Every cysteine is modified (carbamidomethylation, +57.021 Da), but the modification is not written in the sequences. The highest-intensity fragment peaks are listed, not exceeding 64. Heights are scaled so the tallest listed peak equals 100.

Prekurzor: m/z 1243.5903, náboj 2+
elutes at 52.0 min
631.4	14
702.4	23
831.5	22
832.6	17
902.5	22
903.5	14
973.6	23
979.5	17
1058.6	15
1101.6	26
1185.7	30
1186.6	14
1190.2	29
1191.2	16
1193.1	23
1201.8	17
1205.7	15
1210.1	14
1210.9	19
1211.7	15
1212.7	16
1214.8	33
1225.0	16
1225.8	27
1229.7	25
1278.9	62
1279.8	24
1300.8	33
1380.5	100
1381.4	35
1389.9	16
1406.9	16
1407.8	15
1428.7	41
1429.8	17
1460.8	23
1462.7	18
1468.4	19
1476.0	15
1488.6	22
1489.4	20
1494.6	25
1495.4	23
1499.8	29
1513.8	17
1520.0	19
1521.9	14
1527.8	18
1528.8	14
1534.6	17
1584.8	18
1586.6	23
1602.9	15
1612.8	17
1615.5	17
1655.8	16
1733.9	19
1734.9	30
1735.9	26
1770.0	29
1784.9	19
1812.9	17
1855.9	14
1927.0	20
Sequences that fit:
1. DASEATVAELAQAQQAAEAAQEQR (prob. 0.99)
Elemental formula: C100H164N32O42 | Theoretical neutral mass: 2485.1681 Da | Error: -0.8 ppm | Explained intensity: 31% | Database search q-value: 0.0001 | Source protein: Methyl-accepting transducer domain-containing protein (CHLRE_12g560450v5, A0A2K3D5H8) | Protein's organism: Chlamydomonas reinhardtii
Annotated peaks:
- y(5), 631.4
- y(6), 702.4
- y(7), 831.5
- y(8), 902.5
- y(8) isotope, 903.5
- y(9), 973.6
- b(11), 1058.6
- y(10), 1101.6
- y(11)-NH3, 1212.7
- y(11), 1229.7
- y(12), 1300.8
- y(13), 1428.7
- y(13) isotope, 1429.8
- y(14), 1499.8
- b(15), 1513.8
- b(16), 1584.8
- b(17), 1655.8
- b(18), 1784.9
- y(17), 1812.9
- b(19), 1855.9
- b(20), 1927.0

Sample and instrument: Origin (species): Chlamydomonas reinhardtii. Recorded for this sample: run type: fraction series; material: whole cells; fraction: 50. The proteins underwent trypsin digestion. Fragmentation was carried out by CID. The fragment scans are low resolution (about ±0.5 m/z).